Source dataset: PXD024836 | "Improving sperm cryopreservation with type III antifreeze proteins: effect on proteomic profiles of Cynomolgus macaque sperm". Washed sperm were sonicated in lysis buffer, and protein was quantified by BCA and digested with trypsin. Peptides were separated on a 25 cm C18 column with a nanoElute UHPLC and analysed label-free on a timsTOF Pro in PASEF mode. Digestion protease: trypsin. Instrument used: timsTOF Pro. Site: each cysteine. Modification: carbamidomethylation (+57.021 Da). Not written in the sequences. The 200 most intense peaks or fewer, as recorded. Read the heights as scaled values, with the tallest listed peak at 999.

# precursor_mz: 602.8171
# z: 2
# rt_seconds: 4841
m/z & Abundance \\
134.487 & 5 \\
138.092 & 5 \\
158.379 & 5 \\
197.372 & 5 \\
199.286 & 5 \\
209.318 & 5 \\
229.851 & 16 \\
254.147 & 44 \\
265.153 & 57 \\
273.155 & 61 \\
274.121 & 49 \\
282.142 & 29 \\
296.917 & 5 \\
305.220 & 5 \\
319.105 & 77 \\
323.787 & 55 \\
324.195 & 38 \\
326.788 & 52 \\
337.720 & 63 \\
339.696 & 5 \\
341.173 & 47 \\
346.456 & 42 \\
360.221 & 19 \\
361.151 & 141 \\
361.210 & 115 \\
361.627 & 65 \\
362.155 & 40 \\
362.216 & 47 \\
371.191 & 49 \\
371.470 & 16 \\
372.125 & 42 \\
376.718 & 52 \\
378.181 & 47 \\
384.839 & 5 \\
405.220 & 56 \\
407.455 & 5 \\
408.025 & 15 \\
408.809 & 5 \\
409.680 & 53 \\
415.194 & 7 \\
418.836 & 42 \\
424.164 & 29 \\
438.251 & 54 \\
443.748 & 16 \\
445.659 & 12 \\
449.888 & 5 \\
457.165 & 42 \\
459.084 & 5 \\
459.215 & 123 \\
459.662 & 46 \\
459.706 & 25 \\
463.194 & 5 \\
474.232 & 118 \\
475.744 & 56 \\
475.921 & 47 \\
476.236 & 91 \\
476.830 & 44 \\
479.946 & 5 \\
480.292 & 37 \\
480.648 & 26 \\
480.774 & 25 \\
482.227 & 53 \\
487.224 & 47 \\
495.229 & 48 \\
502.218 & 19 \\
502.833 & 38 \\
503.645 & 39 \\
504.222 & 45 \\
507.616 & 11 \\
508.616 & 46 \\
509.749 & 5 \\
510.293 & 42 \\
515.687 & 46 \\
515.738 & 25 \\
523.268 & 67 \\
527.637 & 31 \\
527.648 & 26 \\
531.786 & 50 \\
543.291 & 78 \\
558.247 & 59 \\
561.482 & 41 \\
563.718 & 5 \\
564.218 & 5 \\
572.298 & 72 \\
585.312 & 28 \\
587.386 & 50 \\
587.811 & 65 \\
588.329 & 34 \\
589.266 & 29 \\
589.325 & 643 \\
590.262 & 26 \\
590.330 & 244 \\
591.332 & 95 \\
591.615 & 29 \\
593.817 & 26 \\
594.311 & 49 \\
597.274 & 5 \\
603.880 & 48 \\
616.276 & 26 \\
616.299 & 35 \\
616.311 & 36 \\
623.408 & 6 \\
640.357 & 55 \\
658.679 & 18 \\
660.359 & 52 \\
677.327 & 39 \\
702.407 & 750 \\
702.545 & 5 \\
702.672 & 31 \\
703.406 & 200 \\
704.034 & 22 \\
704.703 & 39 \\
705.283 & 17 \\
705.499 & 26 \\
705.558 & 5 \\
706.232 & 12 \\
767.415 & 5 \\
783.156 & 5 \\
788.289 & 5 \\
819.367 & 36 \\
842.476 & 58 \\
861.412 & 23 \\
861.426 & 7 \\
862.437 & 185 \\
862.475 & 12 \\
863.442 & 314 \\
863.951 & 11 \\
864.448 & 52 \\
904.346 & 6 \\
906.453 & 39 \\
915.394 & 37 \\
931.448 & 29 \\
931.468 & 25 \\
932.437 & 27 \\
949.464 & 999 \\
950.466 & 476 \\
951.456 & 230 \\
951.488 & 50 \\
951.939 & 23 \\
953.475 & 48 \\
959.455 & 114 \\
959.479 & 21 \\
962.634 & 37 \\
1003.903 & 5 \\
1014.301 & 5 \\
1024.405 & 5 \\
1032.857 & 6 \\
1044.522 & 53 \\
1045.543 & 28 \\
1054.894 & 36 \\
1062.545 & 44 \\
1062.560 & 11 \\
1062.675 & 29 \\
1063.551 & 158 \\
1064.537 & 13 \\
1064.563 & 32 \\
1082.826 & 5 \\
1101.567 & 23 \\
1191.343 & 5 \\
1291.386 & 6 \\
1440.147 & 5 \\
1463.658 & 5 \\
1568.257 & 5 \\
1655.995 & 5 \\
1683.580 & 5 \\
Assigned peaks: 274.12: int(CL); 361.15: int(LSC); 361.21: y3; 362.16: int(LSC) isotope; 362.22: y3 isotope; 459.22: y4-NH3; 474.23: int(LSCL); 476.24: y4; 523.27: y9-NH3 2+; 531.79: y9 2+; 572.30: y5-NH3; 589.33: y5; 590.33: y5 isotope; 591.33: y5 2nd isotope; 593.82: prec-H2O 2+; 594.31: prec-NH3 2+; 616.31: b6; 702.41: y6; 703.41: y6 isotope; 862.44: y7; 931.45: b9; 931.47: y8-H2O; 932.44: y8-NH3; 949.46: y8; 950.47: y8 isotope; 1044.52: y9-H2O; 1045.54: y9-NH3; 1062.55: y9
Sequence: AALSCLLDSVR, probability 99%
Modified residues: only the fixed ones
Formula: C50H89N15O17S
Cleavages seen: 8 of 10
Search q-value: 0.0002
Order not shown by the fragments: V10-R11